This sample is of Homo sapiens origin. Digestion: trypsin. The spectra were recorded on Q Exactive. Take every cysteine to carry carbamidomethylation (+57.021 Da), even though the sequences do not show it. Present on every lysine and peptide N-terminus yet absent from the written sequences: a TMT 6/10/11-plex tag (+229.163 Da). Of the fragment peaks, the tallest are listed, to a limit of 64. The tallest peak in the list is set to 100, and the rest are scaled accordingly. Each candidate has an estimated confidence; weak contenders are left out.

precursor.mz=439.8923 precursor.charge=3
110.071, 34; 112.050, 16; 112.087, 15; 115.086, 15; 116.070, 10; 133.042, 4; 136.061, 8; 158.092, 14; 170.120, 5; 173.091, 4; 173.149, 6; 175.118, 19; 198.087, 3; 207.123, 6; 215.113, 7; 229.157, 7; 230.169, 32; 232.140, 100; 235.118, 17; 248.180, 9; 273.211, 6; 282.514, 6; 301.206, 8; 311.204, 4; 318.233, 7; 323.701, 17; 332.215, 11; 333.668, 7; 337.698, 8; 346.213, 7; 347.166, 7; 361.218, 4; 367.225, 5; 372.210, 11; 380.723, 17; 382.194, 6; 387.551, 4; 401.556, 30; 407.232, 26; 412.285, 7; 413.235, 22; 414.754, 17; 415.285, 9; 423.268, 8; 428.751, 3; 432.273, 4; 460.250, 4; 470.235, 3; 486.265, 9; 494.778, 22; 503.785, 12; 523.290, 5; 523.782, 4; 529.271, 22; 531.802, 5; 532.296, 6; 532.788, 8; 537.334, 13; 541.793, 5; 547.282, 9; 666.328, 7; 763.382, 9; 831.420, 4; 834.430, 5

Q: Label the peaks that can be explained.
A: 175.118 y(1); 232.140 y(2); 347.166 y(3); 460.250 y(4); 301.206 b(1); 229.157 b(2)^2+; 346.213 b(4)^2+; 158.092 y(1)-NH3; 215.113 y(2)-NH3; 529.271 y(5)-H3PO4; 666.328 y(6)-H3PO4; 333.668 y(6)-H3PO4^2+; 763.382 y(7)-H3PO4; 382.194 y(7)-H3PO4^2+; 537.334 b(3)-NH3; 337.698 b(4)-NH3^2+; 380.723 b(5)-H3PO4^2+; 494.778 b(7)-H3PO4^2+; 523.290 b(8)-H3PO4^2+; 273.211 a(1); 407.232 parent-H3PO4^3+; 207.123 PH-CO internal; 235.118 PH internal; 110.071 imm(H); 112.087 imm(R-NH3); 230.169 intact tag

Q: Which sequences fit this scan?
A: ARPHS(+79.97)IDGR
Confidence in the match: secure

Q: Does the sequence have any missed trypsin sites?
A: No missed cleavages.